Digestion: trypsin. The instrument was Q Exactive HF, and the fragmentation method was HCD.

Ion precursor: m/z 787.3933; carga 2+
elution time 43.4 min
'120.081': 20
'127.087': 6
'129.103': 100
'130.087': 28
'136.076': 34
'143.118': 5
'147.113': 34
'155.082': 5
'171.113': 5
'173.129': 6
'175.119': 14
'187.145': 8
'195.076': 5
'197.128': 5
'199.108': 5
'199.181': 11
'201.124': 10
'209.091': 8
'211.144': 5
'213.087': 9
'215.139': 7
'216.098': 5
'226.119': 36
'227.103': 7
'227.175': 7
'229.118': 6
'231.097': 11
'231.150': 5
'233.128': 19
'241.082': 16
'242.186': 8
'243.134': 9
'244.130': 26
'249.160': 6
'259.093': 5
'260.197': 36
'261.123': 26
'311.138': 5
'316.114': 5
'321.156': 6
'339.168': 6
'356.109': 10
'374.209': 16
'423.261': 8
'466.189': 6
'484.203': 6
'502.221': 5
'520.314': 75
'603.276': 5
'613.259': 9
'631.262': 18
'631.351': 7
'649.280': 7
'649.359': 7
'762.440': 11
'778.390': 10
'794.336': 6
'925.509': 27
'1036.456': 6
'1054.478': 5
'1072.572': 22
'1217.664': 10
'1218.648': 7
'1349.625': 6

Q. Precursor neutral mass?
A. The calculation (m/z − 1.00728) × 2 returns 1572.772 Da.

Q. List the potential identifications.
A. EEDKFYLEPYLK
Confidence: 99%
Lower-ranked matches: none

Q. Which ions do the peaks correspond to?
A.
m/z 147.113: y1 +K
m/z 260.197: y2 +L
m/z 423.261: y3 +Y
m/z 520.314: y4 +P
m/z 649.359: y5 +E
m/z 762.440: y6 +L
m/z 925.509: y7 +Y
m/z 1072.572: y8 +F
m/z 259.093: b2 +EE
m/z 649.280: b5 +DKF
m/z 1054.478: b8 +YLE
m/z 129.103: y1-H2O
m/z 130.087: y1-NH3
m/z 242.186: y2-H2O
m/z 631.351: y5-H2O
m/z 241.082: b2-H2O
m/z 356.109: b3-H2O
m/z 484.203: b4-H2O
m/z 794.336: b6-H2O
m/z 1036.456: b8-H2O
m/z 231.097: a2
m/z 778.390: parent-H2O²⁺
m/z 199.108: int. EP-CO
m/z 209.091: int. EP-H2O
m/z 215.139: int. LE-CO
m/z 227.103: int. EP
m/z 233.128: int. PY-CO
m/z 243.134: int. LE
m/z 244.130: int. DK
m/z 261.123: int. PY
m/z 311.138: int. FY
m/z 374.209: int. PYL
m/z 120.081: imm. F
m/z 136.076: imm. Y

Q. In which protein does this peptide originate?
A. Cytochrome b-c1 complex subunit 7 (Uqcrb, Q9D855), residues 85 to 96.

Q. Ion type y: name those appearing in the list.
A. y1, y2, y3, y4, y5, y6, y7 and y8.

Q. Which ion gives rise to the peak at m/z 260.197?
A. m/z: 260.197 | Ion: y2 | Description: the last 2 residues (LK), charge 1+